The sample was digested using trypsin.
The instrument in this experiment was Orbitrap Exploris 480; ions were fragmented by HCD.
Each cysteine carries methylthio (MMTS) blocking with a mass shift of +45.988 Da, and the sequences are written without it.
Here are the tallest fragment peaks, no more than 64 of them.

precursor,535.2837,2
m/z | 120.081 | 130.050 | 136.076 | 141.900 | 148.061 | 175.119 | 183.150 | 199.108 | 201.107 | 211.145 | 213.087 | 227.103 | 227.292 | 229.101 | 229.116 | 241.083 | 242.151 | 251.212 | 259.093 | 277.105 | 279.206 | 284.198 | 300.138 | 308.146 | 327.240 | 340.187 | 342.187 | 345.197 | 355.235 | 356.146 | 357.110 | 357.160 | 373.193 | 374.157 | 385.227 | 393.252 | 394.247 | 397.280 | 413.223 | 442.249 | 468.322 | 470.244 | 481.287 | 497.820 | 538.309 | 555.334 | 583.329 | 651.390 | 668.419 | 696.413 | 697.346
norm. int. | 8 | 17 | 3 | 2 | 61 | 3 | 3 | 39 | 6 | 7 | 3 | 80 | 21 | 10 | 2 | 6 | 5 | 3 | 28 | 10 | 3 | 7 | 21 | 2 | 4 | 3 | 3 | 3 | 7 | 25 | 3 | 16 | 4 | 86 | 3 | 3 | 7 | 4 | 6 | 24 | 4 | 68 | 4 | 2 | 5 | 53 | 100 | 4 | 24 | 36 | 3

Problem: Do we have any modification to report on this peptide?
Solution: Modifications to report: none.

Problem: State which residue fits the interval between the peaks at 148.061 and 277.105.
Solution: With a residue mass of 129.043, glutamate (E) matches the gap of 129.044.

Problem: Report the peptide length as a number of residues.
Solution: 10 residues.

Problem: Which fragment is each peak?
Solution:
| m/z | ion |
|---|---|
| 148.061 | y1 +E |
| 277.105 | y2 +E |
| 374.157 | y3 +P |
| 211.145 | b2 +IP |
| 342.187 | b3 +M |
| 413.223 | b4 +A |
| 470.244 | b5 +G |
| 583.329 | b6 +L |
| 696.413 | b7 +L |
| 130.050 | y1-H2O |
| 259.093 | y2-H2O |
| 356.146 | y3-H2O |
| 183.150 | a2 |
| 385.227 | a4 |
| 442.249 | a5 |
| 555.334 | a6 |
| 668.419 | a7 |
| 199.108 | internal PE-CO |
| 201.107 | internal PM-CO |
| 227.103 | internal PE |
| 229.101 | internal PM |
| 242.151 | internal AGL |
| 284.198 | internal GLL |
| 300.138 | internal PMA |
| 340.187 | internal LPE |
| 355.235 | internal AGLL |
| 357.160 | internal PMAG |
| 373.193 | internal MAGL |

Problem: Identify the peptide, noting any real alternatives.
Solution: IPMAGLLPEE
Match confidence: 99%

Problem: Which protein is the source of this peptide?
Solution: Guanine nucleotide-binding protein-like NSN1 (NSN1, Q9M8Z5), residues 573 to 582 (other genes whose proteins hold it: 3).

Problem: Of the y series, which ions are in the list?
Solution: y1, y2 and y3.

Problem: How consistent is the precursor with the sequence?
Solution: Error +0.3 ppm vs. calculated m/z 535.2835.

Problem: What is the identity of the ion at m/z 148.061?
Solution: mz=148.061; ion=y1; description=the last residue (E), charge 1+